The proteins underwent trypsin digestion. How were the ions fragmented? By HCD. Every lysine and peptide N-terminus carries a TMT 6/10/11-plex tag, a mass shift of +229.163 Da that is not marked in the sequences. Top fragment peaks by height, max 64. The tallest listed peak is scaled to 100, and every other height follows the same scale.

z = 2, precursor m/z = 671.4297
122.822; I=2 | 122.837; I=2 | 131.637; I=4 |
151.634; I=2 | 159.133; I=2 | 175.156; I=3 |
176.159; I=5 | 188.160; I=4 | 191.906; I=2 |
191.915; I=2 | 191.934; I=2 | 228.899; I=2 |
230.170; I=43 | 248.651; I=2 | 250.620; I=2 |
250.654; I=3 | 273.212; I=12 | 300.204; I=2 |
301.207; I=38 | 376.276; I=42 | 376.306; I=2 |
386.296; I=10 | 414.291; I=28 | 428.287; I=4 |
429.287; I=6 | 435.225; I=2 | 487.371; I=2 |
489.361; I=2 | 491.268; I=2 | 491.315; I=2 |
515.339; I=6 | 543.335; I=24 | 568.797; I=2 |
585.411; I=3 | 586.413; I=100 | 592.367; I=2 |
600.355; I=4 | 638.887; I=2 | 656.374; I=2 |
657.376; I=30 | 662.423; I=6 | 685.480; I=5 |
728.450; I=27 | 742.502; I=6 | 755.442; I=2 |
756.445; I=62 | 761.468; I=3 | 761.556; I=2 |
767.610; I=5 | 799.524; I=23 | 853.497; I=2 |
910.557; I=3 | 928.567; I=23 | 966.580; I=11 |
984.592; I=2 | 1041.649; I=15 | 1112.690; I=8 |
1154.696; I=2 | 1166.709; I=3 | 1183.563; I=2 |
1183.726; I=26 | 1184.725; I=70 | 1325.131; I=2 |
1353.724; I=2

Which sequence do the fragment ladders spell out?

With a charge of 2+, the precursor at m/z 671.4297 amounts to 1340.845 Da as a neutral molecule.

Stepping through the y ions from the C-terminus, beginning from water plus a proton (19.018):
y1 376.276: +357.258 = K(+229.16)
y2 489.361: +113.085 = L/I
y3 586.413: +97.052 = P
y4 685.480: +99.067 = V
y5 742.502: +57.022 = G
y6 799.524: +57.022 = G
y7 928.567: +129.043 = E
y8 1041.649: +113.082 = L/I
Interval from the last y ion to the full peptide (MH+): 300.20 = A with the terminal +229.16

b series, read from the N-terminus, starting from a proton (1.007):
b1 301.207: +300.200 = A with the terminal +229.16
b2 414.291: +113.084 = L/I
b3 543.335: +129.044 = E
b4 600.355: +57.020 = G
b5 657.376: +57.021 = G
b6 756.445: +99.069 = V
b7 853.497: +97.052 = P
b8 966.580: +113.083 = L/I
Beyond the last b ion, up to the whole peptide (MH+, less water): 357.26 = K(+229.16)

The peptide comes out as AIEGGVPIK, calculated mass 1340.843 Da. Note that the steps do not separate L from I.

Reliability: confident, 99%
Matched peaks: 586.413 = y3; 756.445 = b6; 230.170 = intact tag; 376.276 = y1; 301.207 = b1; 657.376 = b5; 414.291 = b2; 728.450 = a6; 543.335 = b3; 799.524 = y6; 928.567 = y7; 1041.649 = y8; 273.212 = a1; 966.580 = b8; 386.296 = a2; 662.423 = precursor-18(2+); 742.502 = y5; 515.339 = a3; 685.480 = y4; 600.355 = b4; 910.557 = y7-18; 489.361 = y2; 853.497 = b7